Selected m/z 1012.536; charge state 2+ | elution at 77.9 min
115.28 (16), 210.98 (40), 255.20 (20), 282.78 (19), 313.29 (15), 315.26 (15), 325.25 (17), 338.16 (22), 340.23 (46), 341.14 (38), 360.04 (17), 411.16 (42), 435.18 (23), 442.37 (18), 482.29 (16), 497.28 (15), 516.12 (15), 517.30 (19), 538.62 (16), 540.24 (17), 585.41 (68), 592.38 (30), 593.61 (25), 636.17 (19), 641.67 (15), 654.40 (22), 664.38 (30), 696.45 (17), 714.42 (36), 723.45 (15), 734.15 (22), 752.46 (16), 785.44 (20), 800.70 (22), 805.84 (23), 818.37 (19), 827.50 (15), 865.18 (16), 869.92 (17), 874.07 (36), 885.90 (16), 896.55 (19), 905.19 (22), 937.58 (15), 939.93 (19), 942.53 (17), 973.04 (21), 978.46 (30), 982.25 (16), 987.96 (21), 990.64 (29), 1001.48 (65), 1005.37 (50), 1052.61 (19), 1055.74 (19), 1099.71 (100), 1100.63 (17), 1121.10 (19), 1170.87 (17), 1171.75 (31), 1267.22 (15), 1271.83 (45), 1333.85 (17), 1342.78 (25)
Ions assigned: 585.41 [y_5] | 714.42 [y_6 +E] | 827.50 [y_7 +L] | 1099.71 [y_10 +GNT] | 1271.83 [y_12 +TA] | 1342.78 [y_13 +A] | 411.16 [b_4] | 540.24 [b_5 +E] | 696.45 [y_6-H2O] | 664.38 [b_7-H2O] | 654.40 [a_7] | 1100.63 [y_10 isotope]
Sequences that fit:
  SLPLEAAATAGNTLEPALER | almost certain, 99%
Formula: C87H146N24O31
Explained intensity: 27%
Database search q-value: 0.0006
Residues whose order the peaks leave open: S1-L4, T9-A10, G11-T13, P16-R20

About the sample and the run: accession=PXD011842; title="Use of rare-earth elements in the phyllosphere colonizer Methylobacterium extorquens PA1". The origin of the sample is Methylorubrum extorquens PA1. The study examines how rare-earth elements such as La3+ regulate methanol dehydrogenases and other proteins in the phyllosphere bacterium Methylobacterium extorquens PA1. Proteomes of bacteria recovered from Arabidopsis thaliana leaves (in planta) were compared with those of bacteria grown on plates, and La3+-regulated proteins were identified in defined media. Peptides were generated by digestion with trypsin. Which instrument and fragmentation? Orbitrap Fusion and HCD. Low-resolution MS/MS; allow 0.5 m/z on fragment masses.